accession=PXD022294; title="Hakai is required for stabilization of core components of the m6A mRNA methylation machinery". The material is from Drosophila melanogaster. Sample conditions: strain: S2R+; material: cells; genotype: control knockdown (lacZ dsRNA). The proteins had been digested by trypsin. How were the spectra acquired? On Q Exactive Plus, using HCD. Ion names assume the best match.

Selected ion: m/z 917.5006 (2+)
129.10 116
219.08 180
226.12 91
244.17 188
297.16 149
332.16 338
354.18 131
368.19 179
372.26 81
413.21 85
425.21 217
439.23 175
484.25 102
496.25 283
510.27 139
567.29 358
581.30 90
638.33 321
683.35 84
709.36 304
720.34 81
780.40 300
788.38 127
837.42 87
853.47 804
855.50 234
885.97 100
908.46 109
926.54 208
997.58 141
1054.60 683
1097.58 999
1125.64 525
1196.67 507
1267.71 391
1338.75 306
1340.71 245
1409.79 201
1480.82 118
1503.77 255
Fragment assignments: y2 +PK at 244.17 | y3 +K at 372.26 | y10 at 855.50 | y11 +A at 926.54 | y12 +A at 997.58 | y13 +G at 1054.60 | y14 +A at 1125.64 | y15 +A at 1196.67 | y16 +A at 1267.71 | y17 +A at 1338.75 | y18 +A at 1409.79 | y19 +A at 1480.82 | y22++ +PGA at 853.47 | b3 +GAP at 226.12 | b5 +GA at 354.18 | b6 +A at 425.21 | b7 +A at 496.25 | b8 +A at 567.29 | b9 +A at 638.33 | b10 +A at 709.36 | b11 +A at 780.40 | b12 +G at 837.42 | b13 +A at 908.46 | y1-H2O at 129.10 | int(APGA) at 297.16 | int(PGAAA) at 368.19 | int(PGAAAA) at 439.23
Leading candidate: GAPGAAAAAAAGAAGAAAAAAKPK (confidence 99%)
Modifications: none; Chemical formula: C78H132N26O25; Error: +0.5 ppm; Explained intensity: 72%; Bonds covered: 14 of 23; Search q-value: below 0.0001; Organism: Drosophila melanogaster; Precursor neutral mass: 1832.987 Da; Order not fixed by the main ion series: G1-A2, G4-A5, G15-A21, P23-K24
Likely co-fragmented peptide: M[Oxidation]ALYGSVPVIYGHGAQR (2+), giving b2 at 219.08 | b3 at 332.16 | y7 at 788.38 | y10 at 1097.58 | y13 at 1340.71 | y14 at 1503.77